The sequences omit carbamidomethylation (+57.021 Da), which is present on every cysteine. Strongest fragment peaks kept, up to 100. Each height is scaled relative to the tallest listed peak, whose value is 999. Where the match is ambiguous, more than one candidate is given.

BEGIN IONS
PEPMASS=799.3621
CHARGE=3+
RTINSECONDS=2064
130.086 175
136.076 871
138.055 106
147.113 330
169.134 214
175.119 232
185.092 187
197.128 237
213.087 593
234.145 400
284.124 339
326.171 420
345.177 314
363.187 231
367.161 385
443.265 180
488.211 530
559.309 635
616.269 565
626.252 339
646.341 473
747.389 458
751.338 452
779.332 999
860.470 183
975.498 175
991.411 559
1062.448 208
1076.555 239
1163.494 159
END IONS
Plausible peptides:
  RSEDQYPDATEEDLTSPVESK, probability 99%
Calculated monoisotopic mass: 2395.0663 Da; Bond coverage: 14 of 20; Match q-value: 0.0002; From protein: Secreted phosphoprotein 1 (SPP1, F7AYC1); Location: 175-195; Species: Equus caballus; Observed mass: 2395.064 Da
Interpreted peaks: 130.086 = y1-NH3, 136.076 = imm(Y), 147.113 = y1, 169.134 = internal PV-CO, 185.092 = internal SP, 197.128 = internal PV, 213.087 = internal PD, 234.145 = y2, 284.124 = internal PDA, 326.171 = internal PVE, 345.177 = y3-H2O, 363.187 = y3, 488.211 = b4, 559.309 = y5, 616.269 = b5, 646.341 = y6, 747.389 = y7, 751.338 = a6, 779.332 = b6, 860.470 = y8, 975.498 = y9, 991.411 = b8, 1062.448 = b9, 1163.494 = b10

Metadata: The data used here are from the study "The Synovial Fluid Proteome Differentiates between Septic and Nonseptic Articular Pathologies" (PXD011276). In terms of species, the sample is from Equus caballus. The sample: material: synovial fluid; health: healthy; collection: post mortem, abattoir; extract: ProteoMiner low-abundance protein enrichment, on-bead tryptic digest. Protease: trypsin. Instrument used: Q Exactive.